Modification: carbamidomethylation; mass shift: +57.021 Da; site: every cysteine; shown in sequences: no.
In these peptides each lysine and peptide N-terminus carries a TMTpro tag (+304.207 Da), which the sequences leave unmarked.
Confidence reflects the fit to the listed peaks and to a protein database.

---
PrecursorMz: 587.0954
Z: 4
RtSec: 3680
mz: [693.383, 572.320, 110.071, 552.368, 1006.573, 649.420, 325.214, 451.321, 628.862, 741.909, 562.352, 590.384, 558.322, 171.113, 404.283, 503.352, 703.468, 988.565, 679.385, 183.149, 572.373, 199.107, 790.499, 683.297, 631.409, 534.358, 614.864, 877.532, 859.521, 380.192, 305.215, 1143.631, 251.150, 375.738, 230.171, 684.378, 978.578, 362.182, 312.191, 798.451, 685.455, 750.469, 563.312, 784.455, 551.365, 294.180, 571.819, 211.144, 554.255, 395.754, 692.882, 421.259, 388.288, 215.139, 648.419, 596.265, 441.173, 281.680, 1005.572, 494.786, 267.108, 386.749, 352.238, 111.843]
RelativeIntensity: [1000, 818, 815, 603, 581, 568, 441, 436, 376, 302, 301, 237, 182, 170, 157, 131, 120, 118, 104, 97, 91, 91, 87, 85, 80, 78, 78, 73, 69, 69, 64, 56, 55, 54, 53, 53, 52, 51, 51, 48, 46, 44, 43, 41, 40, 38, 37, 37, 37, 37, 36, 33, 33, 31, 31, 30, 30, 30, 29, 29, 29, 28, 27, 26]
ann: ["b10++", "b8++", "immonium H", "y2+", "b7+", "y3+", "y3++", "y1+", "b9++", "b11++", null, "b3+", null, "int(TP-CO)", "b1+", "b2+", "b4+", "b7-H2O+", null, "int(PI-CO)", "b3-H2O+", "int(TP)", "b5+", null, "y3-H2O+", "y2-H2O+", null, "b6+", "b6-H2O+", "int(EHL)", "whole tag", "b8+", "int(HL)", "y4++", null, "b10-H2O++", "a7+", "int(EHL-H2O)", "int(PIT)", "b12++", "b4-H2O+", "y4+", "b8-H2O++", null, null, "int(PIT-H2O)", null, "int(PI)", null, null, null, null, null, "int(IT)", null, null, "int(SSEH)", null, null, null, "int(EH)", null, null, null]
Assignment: VVSISSEHLEPITPTK (very high)
Modified residues: only the fixed ones; Formula: C93[13C]14H179N21[15N]4O32; Precursor mass error: +1.1 ppm; Share of listed intensity explained: 86%; Cleavages seen: 15 of 15; Taxon: Homo sapiens; Residues whose order the peaks leave open: none

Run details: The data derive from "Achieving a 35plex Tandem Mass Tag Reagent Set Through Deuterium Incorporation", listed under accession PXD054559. The sample was sourced from Homo sapiens. Experimental condition: material: cells. Proteolytic enzyme: trypsin. MS2 fragmentation method: HCD.